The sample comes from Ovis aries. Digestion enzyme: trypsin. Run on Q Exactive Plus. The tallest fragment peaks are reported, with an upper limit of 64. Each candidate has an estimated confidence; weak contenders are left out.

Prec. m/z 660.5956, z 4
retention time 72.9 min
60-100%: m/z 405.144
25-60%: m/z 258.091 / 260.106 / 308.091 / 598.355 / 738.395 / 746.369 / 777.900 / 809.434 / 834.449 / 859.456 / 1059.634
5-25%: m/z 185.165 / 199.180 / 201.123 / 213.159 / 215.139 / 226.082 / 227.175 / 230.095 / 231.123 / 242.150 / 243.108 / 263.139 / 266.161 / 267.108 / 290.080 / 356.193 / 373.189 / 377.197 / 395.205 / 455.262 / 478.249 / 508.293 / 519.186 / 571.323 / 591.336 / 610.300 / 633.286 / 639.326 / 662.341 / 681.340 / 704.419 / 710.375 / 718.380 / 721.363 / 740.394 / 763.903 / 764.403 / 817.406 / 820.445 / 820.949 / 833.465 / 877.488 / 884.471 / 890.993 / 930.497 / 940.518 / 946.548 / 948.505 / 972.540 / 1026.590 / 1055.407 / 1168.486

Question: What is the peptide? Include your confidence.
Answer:
- KHEIMVAPDKEYLLIVIQNPC[Carbamidomethyl]E | secure

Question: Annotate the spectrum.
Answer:
185.165: int(IV-CO)
199.180: int(LL-CO)
213.159: int(IV)
227.175: int(LL)
230.095: int(PC[Carbamidomethyl]-CO)
242.150: int(IQ)
243.108: int(QN)
258.091: int(PC[Carbamidomethyl])
266.161: b2
267.108: int(HE)
290.080: y2-H2O
308.091: y2
356.193: int(IQN)
377.197: b3-H2O
395.205: b3
405.144: y3
455.262: int(VIQN)
508.293: b4
519.186: y4
633.286: int(PDKEY)
639.326: b5
721.363: b12++
738.395: b6
746.369: int(PDKEYL)
777.900: b13++
809.434: b7
834.449: b14++
890.993: b15++
940.518: b16++
Likely also present: MQLLEIITTEK [z=2] - b2 260.106, b3 373.189, y4 478.249, y5 591.336, y6 704.419, y7 833.465, y8 946.548, y9 1059.634